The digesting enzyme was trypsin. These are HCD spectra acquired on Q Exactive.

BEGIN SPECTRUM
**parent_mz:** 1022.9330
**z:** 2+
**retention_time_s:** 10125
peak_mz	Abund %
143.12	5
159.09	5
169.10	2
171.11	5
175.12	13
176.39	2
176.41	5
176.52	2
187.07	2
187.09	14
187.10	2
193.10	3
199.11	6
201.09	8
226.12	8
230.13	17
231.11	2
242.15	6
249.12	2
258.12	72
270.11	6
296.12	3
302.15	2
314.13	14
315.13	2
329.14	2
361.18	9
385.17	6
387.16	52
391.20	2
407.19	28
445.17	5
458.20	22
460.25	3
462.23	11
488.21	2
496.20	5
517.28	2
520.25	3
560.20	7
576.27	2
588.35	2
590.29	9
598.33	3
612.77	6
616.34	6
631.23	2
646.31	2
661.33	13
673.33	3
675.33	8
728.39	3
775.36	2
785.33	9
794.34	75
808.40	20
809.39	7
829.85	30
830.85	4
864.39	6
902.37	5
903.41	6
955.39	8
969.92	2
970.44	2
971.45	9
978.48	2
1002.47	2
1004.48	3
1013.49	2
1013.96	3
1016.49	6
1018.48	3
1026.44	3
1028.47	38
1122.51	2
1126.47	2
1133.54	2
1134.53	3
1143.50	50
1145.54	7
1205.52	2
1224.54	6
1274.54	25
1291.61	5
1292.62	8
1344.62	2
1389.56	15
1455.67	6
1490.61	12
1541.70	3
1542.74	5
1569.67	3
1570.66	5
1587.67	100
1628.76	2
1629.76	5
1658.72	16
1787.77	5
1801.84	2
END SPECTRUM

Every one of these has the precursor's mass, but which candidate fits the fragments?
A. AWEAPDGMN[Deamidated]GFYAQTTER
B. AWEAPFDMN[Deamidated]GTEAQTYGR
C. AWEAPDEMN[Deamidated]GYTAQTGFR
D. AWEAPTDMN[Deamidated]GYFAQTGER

(D)

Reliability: 0.99
Annotated peaks: y1 = 175.12; y3 = 361.18; y4 = 462.23; y5 = 590.29; y6 = 661.33; y7 = 808.40; y8 = 971.45; y9 = 1028.47; y10 = 1143.50; y11 = 1274.54; y12 = 1389.56; y13 = 1490.61; y14 = 1587.67; y14^2 = 794.34; y15 = 1658.72; y15^2 = 829.85; y16 = 1787.77; b2 = 258.12; b3 = 387.16; b4 = 458.20; b8 = 902.37; y10-NH3 = 1126.47; y14-H2O = 1569.67; y14-NH3 = 1570.66; y14-H2O^2 = 785.33; a2 = 230.13; internal-AP = 169.10; internal-PT-CO = 171.11; internal-GE = 187.07; internal-PT = 199.11; internal-EA = 201.09; internal-PTD-H2O = 296.12; internal-PTD = 314.13; internal-APTD = 385.17; internal-PTDM = 445.17; internal-PTDMN[Deamidated] = 560.20; Imm-W = 159.09